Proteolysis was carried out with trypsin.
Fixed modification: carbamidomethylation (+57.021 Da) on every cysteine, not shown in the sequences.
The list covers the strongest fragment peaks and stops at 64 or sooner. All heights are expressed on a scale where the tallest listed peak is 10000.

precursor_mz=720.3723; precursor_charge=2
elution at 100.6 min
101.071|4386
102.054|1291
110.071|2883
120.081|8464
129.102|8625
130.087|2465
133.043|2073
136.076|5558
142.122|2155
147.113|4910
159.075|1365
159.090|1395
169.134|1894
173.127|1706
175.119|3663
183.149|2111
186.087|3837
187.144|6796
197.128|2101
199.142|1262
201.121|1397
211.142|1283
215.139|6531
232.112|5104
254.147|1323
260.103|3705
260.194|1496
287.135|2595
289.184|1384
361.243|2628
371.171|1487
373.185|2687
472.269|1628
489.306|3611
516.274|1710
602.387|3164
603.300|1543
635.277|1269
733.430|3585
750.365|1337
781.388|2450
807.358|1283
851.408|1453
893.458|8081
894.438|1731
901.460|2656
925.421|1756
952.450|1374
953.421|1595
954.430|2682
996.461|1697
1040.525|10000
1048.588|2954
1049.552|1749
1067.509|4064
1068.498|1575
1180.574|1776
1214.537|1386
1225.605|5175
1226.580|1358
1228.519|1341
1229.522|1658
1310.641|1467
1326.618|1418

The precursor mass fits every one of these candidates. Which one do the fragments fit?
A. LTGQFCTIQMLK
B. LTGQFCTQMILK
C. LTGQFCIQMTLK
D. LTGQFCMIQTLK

Candidate D. b and y ions with a match: 7 for A, 7 for B, 8 for C and 10 for D.

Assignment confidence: almost certain, 99%
Interpreted peaks:
101.071: Q immonium
120.081: F immonium
129.102: y1-H2O
130.087: y1-NH3
133.043: C(cam) immonium
147.113: y1
187.144: a2
197.128: b2-H2O
215.139: b2
254.147: b3-H2O
260.194: y2
287.135: TGQ internal
361.243: y3
489.306: y4
602.387: y5
733.430: y6
893.458: y7
1040.525: y8
1225.605: y10